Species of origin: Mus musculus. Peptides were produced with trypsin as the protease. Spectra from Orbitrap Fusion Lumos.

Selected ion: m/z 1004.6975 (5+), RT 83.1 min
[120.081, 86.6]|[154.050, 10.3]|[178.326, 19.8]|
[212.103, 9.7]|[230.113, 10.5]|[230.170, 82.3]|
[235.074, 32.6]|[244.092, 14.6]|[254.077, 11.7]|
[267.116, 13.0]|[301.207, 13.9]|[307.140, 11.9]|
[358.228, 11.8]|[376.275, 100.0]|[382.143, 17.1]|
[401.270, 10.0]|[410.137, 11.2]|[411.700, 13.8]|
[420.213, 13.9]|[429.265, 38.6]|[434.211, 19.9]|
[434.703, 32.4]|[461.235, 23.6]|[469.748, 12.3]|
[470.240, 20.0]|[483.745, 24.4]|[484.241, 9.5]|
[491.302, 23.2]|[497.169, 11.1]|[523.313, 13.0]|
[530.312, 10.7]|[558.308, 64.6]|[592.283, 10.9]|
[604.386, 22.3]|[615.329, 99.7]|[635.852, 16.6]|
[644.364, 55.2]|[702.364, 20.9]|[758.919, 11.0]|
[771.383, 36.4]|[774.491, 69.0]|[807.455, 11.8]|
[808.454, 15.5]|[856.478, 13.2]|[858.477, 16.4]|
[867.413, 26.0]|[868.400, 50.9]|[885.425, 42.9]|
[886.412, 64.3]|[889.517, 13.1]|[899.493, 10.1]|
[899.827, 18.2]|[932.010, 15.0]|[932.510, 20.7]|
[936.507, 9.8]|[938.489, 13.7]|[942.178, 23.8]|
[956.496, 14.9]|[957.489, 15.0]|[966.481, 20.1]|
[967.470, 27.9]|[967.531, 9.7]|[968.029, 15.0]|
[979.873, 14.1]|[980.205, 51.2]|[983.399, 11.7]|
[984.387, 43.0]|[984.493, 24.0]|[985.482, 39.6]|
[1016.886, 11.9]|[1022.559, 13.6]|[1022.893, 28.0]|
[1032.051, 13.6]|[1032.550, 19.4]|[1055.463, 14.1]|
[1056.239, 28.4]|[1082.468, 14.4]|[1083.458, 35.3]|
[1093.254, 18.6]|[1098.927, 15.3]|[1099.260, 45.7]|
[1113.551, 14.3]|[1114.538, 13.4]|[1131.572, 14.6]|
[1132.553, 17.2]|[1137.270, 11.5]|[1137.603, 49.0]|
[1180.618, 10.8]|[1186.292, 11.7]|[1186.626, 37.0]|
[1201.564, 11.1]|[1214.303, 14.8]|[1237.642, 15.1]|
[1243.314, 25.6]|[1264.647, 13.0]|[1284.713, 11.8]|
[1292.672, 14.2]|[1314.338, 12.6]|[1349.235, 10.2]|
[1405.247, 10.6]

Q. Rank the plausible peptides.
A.
1) (+229.16)-AGAEGSS(+79.97)NVFSM(+15.99)FDQTQIQEFK(+229.16)EAFTVIDQNRDGIIDK(+229.16) (0.90)
2) (+229.16)-AGAEGS(+79.97)SNVFSM(+15.99)FDQTQIQEFK(+229.16)EAFTVIDQNRDGIIDK(+229.16) (0.10)
Too few site-determining ions to place the modification firmly.

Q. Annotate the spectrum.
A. 376.275: y1 +K(+229.16) | 491.302: y2 +D | 604.386: y3 +I | 774.491: y5 +GI | 889.517: y6 +D | 523.313: y7++ +R | 644.364: y9++ +QN | 858.477: y13++ | 932.010: y14++ +F | 967.531: y15++ +A | 1032.051: y16++ +E | 807.455: y17+++ +K(+229.16) | 856.478: y18+++ +F | 899.493: y19+++ +E | 942.178: y20+++ +Q | 979.873: y21+++ +I | 1022.559: y22+++ +Q | 1056.239: y23+++ +T | 1098.927: y24+++ +Q | 1137.270: y25+++ +D | 1186.292: y26+++ +F | 301.207: b1 +(+229.16)-A | 358.228: b2 +G | 429.265: b3 +A | 558.308: b4 +E | 615.329: b5 +G | 702.364: b6 +S | 983.399: b8 +S(+79.97)N | 1082.468: b9 +V | 635.852: y9-NH3++ | 771.383: b7-H3PO4 | 885.425: b8-H3PO4 | 984.493: b9-H3PO4 | 1131.572: b10-H3PO4 | 401.270: a3 | 530.312: a4 | 212.103: int QT-H2O | 230.113: int QT | 235.074: int SM(+15.99) | 244.092: int DQ | 382.143: int FSM(+15.99) | 410.137: int M(+15.99)FD | 497.169: int SM(+15.99)FD | 120.081: Imm-F | 230.170: tag ion | 899.827: y19+++ iso1 | 932.510: y14++ iso1 | 968.029: y15++ iso1 | 1022.893: y22+++ iso1 | 1032.550: y16++ iso1 | 1099.260: y24+++ iso1 | 1186.626: y26+++ iso1